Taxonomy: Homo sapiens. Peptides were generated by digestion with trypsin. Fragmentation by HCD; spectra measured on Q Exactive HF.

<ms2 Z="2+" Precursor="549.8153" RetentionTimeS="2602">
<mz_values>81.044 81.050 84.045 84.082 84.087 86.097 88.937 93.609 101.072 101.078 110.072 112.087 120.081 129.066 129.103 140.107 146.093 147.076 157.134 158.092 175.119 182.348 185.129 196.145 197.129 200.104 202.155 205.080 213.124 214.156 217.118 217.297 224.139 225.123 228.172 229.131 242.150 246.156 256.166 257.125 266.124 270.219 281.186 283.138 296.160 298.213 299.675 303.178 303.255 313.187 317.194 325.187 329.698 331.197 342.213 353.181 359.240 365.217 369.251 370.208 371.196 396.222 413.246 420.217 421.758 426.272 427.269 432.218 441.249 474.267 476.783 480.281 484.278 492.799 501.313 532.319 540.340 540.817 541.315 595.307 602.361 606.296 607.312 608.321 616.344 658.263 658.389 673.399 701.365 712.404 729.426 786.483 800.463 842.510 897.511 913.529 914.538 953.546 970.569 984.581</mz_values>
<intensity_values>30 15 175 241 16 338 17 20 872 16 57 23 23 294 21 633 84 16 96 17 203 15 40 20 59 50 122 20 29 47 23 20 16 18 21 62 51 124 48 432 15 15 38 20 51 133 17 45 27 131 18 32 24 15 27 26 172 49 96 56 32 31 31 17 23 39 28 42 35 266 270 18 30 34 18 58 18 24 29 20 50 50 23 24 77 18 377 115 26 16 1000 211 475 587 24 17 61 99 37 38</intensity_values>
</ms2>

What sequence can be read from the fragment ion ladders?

The precursor at m/z 549.8153 with charge 2+ has a neutral mass of 1097.616 Da.

y-ion ladder, read starting at the C-terminus, from H2O plus a proton (19.018):
y1 175.119: +156.101 = R
y2 246.156: +71.037 = A
y3 359.240: +113.084 = L/I
y4 474.267: +115.027 = D
y? 658.389: +184.122 = perhaps A + L/I (order unknown)
y? 729.426: +71.037 = A
y? 842.510: +113.084 = L/I
y? 970.569: +128.059 = Q
MH+ exceeds the last y ion by 128.05, corresponding to perhaps Q, or A + G (order unknown)

b series, reading in from the N-terminus, initial value a proton (1.007):
b? 129.066: +128.059 = perhaps Q, or A + G (order unknown)
b? 257.125: +128.059 = Q
b? 370.208: +113.083 = L/I
b? 441.249: +71.041 = A

Result: (128.059 Da)QLA(184.122 Da)DLAR, incomplete where a mass is shown. I and L are not distinguished.

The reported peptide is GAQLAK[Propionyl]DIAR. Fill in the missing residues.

GA weighs 128.059, for the gap of 128.059.
K[Propionyl] weighs 184.121, for the gap of 184.122.
The peptide's calculated mass is 1097.619 Da.

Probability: 0.90
Identified fragments: y1 +R (175.119); y2 +A (246.156); y3 +I (359.240); y4 +D (474.267); y5 +K[Propionyl] (658.389); y5^2+ (329.698); y6 +A (729.426); y6^2+ (365.217); y7 +L (842.510); y7^2+ (421.758); y8 +Q (970.569); b2 +GA (129.066); b3 +Q (257.125); b4 +L (370.208); b5 +A (441.249); b6^2+ +K[Propionyl] (313.187); y1-NH3 (158.092); y3-NH3 (342.213); y6-NH3 (712.404); y7-NH3^2+ (413.246); y8-NH3 (953.546); y8-H2O^2+ (476.783); b4-NH3 (353.181); a2 (101.072); a3 (229.131); prec-H2O^2+ (540.817); int. LA-CO (157.134); int. LA (185.129); int. AQ (200.104); int. QL-CO (214.156); int. AK[Propionyl]-CO (228.172); int. QL (242.150); int. AK[Propionyl] (256.166); int. LAK[Propionyl] (369.251); int. AK[Propionyl]D (371.196); int. LAK[Propionyl]D (484.278); Imm-Q-NH3 (84.045); Imm-L/I (86.097); Imm-R-NH3 (112.087); prec-H2O^2+ iso1 (541.315)